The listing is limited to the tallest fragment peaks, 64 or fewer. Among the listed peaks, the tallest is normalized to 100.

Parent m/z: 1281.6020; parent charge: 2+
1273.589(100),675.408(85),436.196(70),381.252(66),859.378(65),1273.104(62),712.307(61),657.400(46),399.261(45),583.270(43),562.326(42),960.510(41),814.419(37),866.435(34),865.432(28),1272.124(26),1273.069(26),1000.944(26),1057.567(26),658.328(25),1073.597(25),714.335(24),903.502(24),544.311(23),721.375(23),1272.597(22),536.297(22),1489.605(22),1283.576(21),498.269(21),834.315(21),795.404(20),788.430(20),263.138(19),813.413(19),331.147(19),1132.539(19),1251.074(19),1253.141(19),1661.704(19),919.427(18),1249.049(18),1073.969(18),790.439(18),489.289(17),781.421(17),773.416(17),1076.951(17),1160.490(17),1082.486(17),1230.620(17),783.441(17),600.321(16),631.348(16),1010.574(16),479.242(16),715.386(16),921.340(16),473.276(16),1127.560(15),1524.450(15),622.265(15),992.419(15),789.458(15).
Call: ALTIYINNGISQDDNAFEFC(cam)TR - 99%
Mods: carbamidomethylation on C20
Monoisotopic mass: 2561.1857 Da
Explained intensity: 47%
Bond coverage: 11 of 21
Precursor neutral mass: 2561.189 Da
Specificity: one end was not made by the enzyme
Stretches of unproven order: A1-I4, S11-A16, C20-R22
Fragment assignments:
675.408  b6
436.196  y3
381.252  b4-H2O
859.378  y6
1273.104  prec-NH3++
712.307  y5
657.400  b6-H2O
399.261  b4
583.270  y4
562.326  b5
960.510  b9
1000.944  y17++
1073.597  b10
903.502  b8
544.311  b5-H2O
1272.597  prec-H2O++
1489.605  y12
1073.969  y18-NH3++
1082.486  y18++
992.419  y17-NH3++
789.458  b7

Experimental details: Sample: Adineta vaga. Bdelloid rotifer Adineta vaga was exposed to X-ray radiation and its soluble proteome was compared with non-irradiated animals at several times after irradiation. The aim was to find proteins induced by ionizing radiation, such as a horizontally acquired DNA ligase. The digest was prepared with trypsin. Data acquired on timsTOF Pro.